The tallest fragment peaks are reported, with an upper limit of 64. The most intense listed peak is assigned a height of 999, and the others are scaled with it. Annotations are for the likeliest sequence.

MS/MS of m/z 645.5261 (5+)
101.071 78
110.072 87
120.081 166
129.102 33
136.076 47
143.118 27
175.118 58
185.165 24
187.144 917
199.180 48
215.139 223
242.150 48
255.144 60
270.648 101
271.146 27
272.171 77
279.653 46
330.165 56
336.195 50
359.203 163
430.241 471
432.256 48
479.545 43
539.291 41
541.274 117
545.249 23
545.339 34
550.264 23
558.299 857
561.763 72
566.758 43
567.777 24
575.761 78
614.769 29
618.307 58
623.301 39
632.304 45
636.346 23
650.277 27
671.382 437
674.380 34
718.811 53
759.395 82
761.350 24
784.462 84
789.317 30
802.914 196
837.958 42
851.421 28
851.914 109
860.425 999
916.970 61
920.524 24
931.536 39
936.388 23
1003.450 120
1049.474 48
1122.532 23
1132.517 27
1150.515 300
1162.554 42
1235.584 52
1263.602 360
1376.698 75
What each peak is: 175.118 y1 +R, 432.256 y4 +GVT, 545.339 y5 +L, 674.380 y6 +E, 920.524 y8 +FV, 837.958 y15^2+, 614.769 b10^2+, 650.277 b11^2+ +A, 718.811 b12^2+ +H, 479.545 b12^3+, 1376.698 y12-NH3, 110.072 immonium H, 120.081 immonium F
Possible identities: {"DRFEDHEIEGAHLPALTKEDFVELGVTR": "probable, 90%"}
Modified residues: none | Molecular formula: C142H219N39O47 | Theoretical neutral mass: 3222.5946 Da | Backbone bonds with an ion: 9 of 27 | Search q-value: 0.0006 | Protein's organism: Mus musculus | Measured neutral mass: 3222.594 Da
Probably co-isolated: TLDSWRDEFLIQASPR [z=3] - 215.139 b2, 272.171 y2, 330.165 b3, 359.203 y3, 430.241 y4, 558.299 y5, 671.382 y6, 784.462 y7, 931.536 y8, 1003.450 b8, 1150.515 b9, 1263.602 b10

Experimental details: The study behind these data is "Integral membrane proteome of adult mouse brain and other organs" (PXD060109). The biological source of the sample is Mus musculus. The sample: genotype: wild type; material: forebrain; extract: integral membrane fraction (carbonate-extracted); time: adult. Proteins were subjected to digestion with trypsin.